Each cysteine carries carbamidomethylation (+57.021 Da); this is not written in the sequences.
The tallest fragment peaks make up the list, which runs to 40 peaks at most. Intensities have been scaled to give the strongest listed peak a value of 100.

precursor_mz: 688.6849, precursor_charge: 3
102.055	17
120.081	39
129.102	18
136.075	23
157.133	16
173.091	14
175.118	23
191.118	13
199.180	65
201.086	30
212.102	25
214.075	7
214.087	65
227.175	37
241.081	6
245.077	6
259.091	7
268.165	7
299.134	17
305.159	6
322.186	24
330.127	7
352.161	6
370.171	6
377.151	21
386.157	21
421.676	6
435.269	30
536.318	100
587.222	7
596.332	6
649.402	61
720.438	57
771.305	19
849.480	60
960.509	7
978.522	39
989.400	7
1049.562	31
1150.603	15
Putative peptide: ILPNSAGCTTAEEAITLFR
Match confidence: 99%
Modifications: only the fixed ones; Precursor mass error: -1.4 ppm; Explained intensity: 75%; Observed mass: 2063.033 Da
Fragment annotation: y4 (536.318) | a2 (199.180) | y5 (649.402) | y7 (849.480) | y6 (720.438) | F immonium (120.081) | y8 (978.522) | b2 (227.175) | y9 (1049.562) | internal AE (201.086) | y3 (435.269) | internal PN (212.102) | y2 (322.186) | y1 (175.118) | internal PNS (299.134) | E immonium (102.055) | y10 (1150.603) | internal TA (173.091) | internal EE (259.091) | y8-H2O (960.509) | internal PNSAGC (587.222) | internal AEE (330.127) | internal EE-H2O (241.081) | y2-NH3 (305.159) | internal PNSA (370.171)

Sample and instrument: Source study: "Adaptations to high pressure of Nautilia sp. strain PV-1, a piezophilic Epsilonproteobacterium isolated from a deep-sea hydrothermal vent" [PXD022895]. organism=Nautilia sp. PV-1. Sample details: strain: PV-1; material: cells; genome: NZ_CP026530. Proteins were proteolysed with trypsin. MS instrument: Q Exactive HF.